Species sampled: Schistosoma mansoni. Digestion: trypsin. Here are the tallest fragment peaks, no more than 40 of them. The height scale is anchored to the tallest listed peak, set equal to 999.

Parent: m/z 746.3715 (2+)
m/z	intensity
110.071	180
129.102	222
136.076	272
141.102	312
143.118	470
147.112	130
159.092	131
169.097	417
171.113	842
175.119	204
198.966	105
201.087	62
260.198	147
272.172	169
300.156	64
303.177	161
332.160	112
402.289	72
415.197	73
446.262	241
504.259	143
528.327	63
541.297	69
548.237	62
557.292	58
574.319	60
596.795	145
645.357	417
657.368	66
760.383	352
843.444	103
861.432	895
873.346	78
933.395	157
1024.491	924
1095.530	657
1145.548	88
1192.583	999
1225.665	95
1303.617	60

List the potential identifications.
  VAEPAYTDAQGELK (confidence 0.99)

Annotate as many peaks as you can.
129.102 (y(1)-H2O+); 136.076 (imm(Y)); 141.102 (internal PA-CO); 143.118 (a(2)+); 147.112 (y(1)+); 169.097 (internal PA); 171.113 (b(2)+); 201.087 (internal AE); 260.198 (y(2)+); 300.156 (b(3)+); 332.160 (internal PAY); 446.262 (y(4)+); 548.237 (internal PAYTD); 557.292 (y(5)-NH3+); 574.319 (y(5)+); 596.795 (y(11)++); 645.357 (y(6)+); 760.383 (y(7)+); 861.432 (y(8)+); 1024.491 (y(9)+); 1095.530 (y(10)+); 1192.583 (y(11)+); 1303.617 (y(12)-H2O+)

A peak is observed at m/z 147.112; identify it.
Ion: y(1)+. m/z: 147.112. Corresponds to the last residue (K), charge 1+.

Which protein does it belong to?
Fer-1-related (A0A5K4EP01), residues 962 to 975; it is shared, with other genes numbering 4.

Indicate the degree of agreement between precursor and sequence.
Compared with the calculated m/z (746.3699), the error amounts to +2.1 ppm.

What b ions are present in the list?
b2 and b3.